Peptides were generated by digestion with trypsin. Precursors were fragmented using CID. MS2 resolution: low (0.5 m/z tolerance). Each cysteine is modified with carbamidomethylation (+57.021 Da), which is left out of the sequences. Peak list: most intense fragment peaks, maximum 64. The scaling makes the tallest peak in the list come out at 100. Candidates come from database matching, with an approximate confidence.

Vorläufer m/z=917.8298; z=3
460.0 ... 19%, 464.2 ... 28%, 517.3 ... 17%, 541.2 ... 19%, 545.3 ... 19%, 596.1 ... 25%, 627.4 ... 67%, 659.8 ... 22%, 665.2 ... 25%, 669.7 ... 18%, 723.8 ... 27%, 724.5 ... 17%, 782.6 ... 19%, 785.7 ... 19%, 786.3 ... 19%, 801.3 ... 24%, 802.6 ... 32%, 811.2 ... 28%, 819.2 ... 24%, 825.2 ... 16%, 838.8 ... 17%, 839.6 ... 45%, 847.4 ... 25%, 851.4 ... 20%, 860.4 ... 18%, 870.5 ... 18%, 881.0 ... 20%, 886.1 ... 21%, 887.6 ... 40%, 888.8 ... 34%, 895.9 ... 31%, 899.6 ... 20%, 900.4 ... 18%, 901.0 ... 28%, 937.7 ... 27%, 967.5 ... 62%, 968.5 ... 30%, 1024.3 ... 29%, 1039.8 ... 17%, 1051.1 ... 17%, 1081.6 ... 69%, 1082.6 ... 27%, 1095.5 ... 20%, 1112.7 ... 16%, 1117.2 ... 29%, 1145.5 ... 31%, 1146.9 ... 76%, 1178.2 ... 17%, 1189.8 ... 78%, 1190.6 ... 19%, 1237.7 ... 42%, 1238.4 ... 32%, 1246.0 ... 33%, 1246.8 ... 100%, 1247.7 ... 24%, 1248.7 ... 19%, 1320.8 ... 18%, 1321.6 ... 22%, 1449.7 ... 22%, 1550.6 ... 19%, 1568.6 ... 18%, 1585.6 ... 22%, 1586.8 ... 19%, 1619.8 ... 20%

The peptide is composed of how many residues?
Length: 26 residues.

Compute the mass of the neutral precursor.
2750.468 Da [(m/z − 1.00728) × 3].

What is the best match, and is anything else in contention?
  IFNSGADLSGITEENAPLK(+6)LSQAVHK(+6) (prob. 99%)

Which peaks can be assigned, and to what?
1146.9 b22^2, 1081.6 y20^2, 967.5 y18^2, 1246.0 y24^2, 1145.5 y22^2, 895.9 y16^2, 1024.3 y19^2, 1117.2 y21^2, 801.3 b8-17 or b16-18^2, 1619.8 b16

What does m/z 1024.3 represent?
Ion: y19^2. m/z: 1024.3. Corresponds to the last 19 residues (LSGITEENAPLKLSQAVHK), charge 2+.

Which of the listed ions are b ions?
b16 and b22.

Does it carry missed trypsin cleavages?
No.